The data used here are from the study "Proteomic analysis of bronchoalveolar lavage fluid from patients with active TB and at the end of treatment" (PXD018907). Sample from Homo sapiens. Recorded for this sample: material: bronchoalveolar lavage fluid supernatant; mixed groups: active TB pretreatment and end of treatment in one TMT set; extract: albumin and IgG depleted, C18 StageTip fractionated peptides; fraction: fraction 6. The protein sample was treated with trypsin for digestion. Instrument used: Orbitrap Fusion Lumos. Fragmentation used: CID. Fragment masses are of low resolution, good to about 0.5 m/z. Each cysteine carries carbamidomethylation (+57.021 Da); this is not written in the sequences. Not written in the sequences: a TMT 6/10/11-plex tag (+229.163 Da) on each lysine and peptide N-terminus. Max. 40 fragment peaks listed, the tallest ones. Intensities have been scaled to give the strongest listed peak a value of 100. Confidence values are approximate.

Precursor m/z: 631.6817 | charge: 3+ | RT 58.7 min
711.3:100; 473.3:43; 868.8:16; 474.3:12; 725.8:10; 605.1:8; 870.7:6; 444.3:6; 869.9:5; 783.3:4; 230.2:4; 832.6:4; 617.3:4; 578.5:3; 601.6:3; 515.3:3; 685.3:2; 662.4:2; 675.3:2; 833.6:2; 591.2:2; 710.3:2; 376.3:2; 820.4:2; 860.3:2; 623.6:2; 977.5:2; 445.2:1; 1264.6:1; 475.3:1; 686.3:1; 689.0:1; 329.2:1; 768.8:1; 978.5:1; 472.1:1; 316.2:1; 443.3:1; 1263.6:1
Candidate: VDAICTYRPDPK
Estimated confidence: firm
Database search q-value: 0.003
Species: Homo sapiens
Order not shown by the fragments: I4-R8, P9-D10
Marked peaks:
711.3:100 "b10^2"; 473.3:43 "y2"; 868.8:16 "?"; 474.3:12 "y2 isotope"; 725.8:10 "y10^2"; 605.1:8 "b8^2"; 870.7:6 "?"; 444.3:6 "b2"; 869.9:5 "?"; 783.3:4 "y11^2"; 230.2:4 "?"; 832.6:4 "?"; 617.3:4 "?"; 578.5:3 "?"; 601.6:3 "?"; 515.3:3 "b3"; 685.3:2 "y4"; 662.4:2 "?"; 675.3:2 "?"; 833.6:2 "?"; 591.2:2 "?"; 710.3:2 "?"; 376.3:2 "y1"; 820.4:2 "?"; 860.3:2 "?"; 623.6:2 "?"; 977.5:2 "?"; 445.2:1 "b2 isotope"; 1264.6:1 "?"; 475.3:1 "?"; 686.3:1 "y4 isotope"; 689.0:1 "?"; 329.2:1 "b1"; 768.8:1 "?"; 978.5:1 "?"; 472.1:1 "?"; 316.2:1 "?"; 443.3:1 "?"; 1263.6:1 "?"